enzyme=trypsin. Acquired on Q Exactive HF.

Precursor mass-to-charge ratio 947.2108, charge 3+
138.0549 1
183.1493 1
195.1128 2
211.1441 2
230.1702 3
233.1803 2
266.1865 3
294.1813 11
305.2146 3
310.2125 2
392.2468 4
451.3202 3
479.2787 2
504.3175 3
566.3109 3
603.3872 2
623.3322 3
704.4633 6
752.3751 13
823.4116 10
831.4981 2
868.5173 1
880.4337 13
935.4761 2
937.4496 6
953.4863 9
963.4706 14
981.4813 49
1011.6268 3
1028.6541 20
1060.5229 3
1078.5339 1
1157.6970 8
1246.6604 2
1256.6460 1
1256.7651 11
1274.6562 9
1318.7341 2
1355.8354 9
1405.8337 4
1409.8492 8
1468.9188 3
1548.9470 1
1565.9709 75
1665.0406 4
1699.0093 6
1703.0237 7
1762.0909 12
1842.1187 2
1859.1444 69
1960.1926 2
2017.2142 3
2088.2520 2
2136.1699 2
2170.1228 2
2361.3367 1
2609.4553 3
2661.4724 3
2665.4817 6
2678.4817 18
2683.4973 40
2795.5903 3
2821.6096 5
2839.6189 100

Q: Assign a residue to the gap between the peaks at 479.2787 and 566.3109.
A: Peak-to-peak difference 87.0322; matches serine (S), residue mass 87.0320.

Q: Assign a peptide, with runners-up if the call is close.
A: (tmtpro)-SSSGEAGTPPVPIVVEPARPGVK(tmtpro)
Chance of being right: 0.99

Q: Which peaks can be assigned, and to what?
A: 183.1493 [int PI-CO], 195.1128 [int PP], 211.1441 [int PI], 294.1813 [int PPV], 305.2146 [whole tag], 310.2125 [int VPI], 392.2468 [b(1)], 451.3202 [y(1)], 479.2787 [b(2)], 504.3175 [int PPVPI], 566.3109 [b(3)], 603.3872 [int PPVPIV], 623.3322 [b(4)], 704.4633 [y(4)], 752.3751 [b(5)], 823.4116 [b(6)], 880.4337 [b(7)], 953.4863 [a(8)], 963.4706 [b(8)-H2O], 981.4813 [b(8)], 1011.6268 [y(7)-NH3], 1028.6541 [y(7)], 1060.5229 [b(9)-H2O], 1078.5339 [b(9)], 1157.6970 [y(8)], 1246.6604 [a(11)], 1256.6460 [b(11)-H2O], 1256.7651 [y(9)], 1274.6562 [b(11)], 1355.8354 [y(10)], 1468.9188 [y(11)], 1548.9470 [y(12)-NH3], 1565.9709 [y(12)], 1665.0406 [y(13)], 1762.0909 [y(14)], 1842.1187 [y(15)-NH3], 1859.1444 [y(15)], 1960.1926 [y(16)], 2017.2142 [y(17)], 2088.2520 [y(18)], 2136.1699 [b(19)], 2361.3367 [y(21)], 2839.6189 [precursor]